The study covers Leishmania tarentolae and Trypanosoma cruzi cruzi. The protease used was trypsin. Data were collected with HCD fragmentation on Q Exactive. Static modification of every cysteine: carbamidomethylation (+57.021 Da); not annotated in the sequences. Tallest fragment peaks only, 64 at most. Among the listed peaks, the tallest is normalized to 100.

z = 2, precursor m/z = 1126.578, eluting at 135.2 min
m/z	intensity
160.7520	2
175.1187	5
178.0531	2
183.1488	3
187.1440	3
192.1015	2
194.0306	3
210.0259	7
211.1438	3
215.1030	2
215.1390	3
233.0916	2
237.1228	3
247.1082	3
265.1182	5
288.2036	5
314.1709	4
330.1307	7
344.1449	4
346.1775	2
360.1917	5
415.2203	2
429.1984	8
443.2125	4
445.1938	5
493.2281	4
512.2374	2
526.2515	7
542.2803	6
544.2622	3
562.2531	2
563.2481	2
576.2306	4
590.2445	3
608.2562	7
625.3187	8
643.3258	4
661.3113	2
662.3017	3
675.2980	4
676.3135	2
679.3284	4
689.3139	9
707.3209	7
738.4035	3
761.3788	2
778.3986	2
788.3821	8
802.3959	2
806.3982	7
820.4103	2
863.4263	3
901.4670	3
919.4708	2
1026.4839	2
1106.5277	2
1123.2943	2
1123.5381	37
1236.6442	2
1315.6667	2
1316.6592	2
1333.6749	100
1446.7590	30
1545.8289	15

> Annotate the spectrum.
* 175.1187 = y1
* 288.2036 = y2
* 863.4263 = y9
* 1026.4839 = y10
* 1123.5381 = y11
* 1333.6749 = y13
* 1545.8289 = y15
* 265.1182 = b2
* 493.2281 = b4
* 608.2562 = b5
* 707.3209 = b6
* 806.3982 = b7
* 919.4708 = b8
* 1446.7590 = b13
* 1315.6667 = y13-H2O
* 1316.6592 = y13-NH3
* 247.1082 = b2-H2O
* 360.1917 = b3-H2O
* 590.2445 = b5-H2O
* 689.3139 = b6-H2O
* 788.3821 = b7-H2O
* 901.4670 = b8-H2O
* 237.1228 = a2
* 679.3284 = a6
* 778.3986 = a7
* 183.1488 = internal LP-CO
* 187.1440 = internal TI-CO
* 211.1438 = internal LP
* 215.1030 = internal DV
* 215.1390 = internal TI
* 314.1709 = internal DVV
* 330.1307 = internal DDV
* 344.1449 = internal IDD
* 429.1984 = internal DDVV
* 443.2125 = internal IDDV
* 445.1938 = internal TIDD
* 563.2481 = internal PYGGTS

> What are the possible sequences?
YTIDDVVLPIPYGGTSGSELR - 99%

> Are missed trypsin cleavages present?
Zero missed sites.

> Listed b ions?
b2, b4, b5, b6, b7, b8 and b13.

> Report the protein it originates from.
TRUD domain-containing protein (LtaPh_1112700, A0A640KAZ6, Leishmania tarentolae), residues 446 to 466.